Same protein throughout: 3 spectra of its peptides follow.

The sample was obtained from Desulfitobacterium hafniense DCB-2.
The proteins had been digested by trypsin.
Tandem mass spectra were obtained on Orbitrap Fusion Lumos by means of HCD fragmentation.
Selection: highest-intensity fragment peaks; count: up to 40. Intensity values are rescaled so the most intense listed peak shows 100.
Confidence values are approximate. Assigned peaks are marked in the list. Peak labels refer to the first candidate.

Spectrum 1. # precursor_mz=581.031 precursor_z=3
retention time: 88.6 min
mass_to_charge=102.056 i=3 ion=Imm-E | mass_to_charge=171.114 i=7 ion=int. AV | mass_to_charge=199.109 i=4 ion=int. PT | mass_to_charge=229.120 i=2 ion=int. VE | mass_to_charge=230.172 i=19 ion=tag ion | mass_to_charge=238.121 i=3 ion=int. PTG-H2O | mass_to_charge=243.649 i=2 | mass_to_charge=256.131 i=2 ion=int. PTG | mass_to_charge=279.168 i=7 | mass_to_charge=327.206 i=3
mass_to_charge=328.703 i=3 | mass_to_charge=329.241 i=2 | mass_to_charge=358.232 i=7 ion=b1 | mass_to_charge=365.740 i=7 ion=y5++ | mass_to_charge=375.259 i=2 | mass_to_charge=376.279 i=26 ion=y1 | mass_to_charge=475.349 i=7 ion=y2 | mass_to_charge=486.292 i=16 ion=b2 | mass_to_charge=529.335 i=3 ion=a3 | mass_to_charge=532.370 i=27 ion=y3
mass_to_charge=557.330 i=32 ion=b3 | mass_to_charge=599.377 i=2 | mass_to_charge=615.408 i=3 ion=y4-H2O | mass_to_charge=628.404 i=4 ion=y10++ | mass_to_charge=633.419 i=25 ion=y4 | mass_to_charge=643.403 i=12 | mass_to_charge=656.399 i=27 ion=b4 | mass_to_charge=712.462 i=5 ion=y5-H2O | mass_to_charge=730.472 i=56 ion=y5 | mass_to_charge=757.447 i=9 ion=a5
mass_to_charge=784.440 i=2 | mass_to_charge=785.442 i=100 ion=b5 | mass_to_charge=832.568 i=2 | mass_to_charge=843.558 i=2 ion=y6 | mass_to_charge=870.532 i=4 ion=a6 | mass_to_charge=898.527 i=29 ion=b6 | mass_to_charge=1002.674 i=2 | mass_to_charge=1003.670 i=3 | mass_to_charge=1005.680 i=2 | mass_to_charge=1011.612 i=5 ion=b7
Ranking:
  [TMT6plex]-QQAVEILPTGVK[TMT6plex] | secure, 99%

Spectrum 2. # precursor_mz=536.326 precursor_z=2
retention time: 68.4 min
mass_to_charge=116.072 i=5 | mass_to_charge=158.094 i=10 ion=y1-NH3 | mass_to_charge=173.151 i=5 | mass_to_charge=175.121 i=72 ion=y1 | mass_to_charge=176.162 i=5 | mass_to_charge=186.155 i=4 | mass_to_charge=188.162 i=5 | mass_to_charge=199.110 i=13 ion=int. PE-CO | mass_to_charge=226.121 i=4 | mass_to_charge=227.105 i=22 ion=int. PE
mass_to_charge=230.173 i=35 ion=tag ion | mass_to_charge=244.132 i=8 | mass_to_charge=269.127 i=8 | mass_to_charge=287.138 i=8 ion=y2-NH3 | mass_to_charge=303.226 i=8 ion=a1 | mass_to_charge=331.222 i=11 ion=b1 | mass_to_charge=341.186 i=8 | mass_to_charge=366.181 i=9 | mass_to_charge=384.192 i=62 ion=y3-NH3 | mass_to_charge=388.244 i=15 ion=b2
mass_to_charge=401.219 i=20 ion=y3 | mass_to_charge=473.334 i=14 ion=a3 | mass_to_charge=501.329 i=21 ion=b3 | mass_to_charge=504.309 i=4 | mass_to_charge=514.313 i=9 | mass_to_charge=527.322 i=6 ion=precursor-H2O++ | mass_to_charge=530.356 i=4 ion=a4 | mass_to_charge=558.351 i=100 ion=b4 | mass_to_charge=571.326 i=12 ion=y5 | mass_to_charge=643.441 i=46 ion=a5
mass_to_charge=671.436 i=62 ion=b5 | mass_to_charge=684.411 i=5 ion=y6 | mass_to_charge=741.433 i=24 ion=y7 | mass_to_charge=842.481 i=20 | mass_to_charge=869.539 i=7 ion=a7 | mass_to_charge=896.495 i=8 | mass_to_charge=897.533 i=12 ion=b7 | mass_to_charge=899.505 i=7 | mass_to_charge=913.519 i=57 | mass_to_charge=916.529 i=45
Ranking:
  [TMT6plex]-TGLGLPER | secure, 99%

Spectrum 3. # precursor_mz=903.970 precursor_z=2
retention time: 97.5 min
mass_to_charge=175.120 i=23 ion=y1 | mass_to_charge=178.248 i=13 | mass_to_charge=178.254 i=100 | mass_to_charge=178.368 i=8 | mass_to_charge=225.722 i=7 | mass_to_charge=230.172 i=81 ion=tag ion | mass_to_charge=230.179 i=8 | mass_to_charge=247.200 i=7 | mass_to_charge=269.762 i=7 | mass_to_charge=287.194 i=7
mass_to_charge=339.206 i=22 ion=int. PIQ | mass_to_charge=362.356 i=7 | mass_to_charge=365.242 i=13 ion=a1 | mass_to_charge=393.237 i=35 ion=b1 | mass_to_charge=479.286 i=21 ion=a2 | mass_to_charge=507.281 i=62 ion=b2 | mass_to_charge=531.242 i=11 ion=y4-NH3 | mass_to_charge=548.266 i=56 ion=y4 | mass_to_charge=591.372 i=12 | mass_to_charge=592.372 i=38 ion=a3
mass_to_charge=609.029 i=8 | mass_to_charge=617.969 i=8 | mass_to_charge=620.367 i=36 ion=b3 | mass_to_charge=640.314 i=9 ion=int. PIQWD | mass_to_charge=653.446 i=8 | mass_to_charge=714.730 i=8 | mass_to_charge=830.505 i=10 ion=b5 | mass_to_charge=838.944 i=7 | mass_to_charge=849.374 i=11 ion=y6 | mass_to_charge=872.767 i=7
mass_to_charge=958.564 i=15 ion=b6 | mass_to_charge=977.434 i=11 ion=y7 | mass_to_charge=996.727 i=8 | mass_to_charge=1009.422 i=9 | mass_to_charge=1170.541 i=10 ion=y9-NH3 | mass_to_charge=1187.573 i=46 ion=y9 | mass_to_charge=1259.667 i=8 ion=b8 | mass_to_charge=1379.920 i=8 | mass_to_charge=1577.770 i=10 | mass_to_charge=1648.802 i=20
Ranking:
  [TMT6plex]-YNLPIQWDNC[Carbamidomethyl]VR | secure, 99%

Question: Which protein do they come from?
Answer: DUF3893 domain-containing protein (Dhaf_0647, B8FVS6).

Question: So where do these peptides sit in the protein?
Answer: YNLPIQWDNCVR (125-136), TGLGLPER (329-336), QQAVEILPTGVK (755-766).

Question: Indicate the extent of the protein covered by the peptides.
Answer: Together they cover 32 out of 854 residues (4%).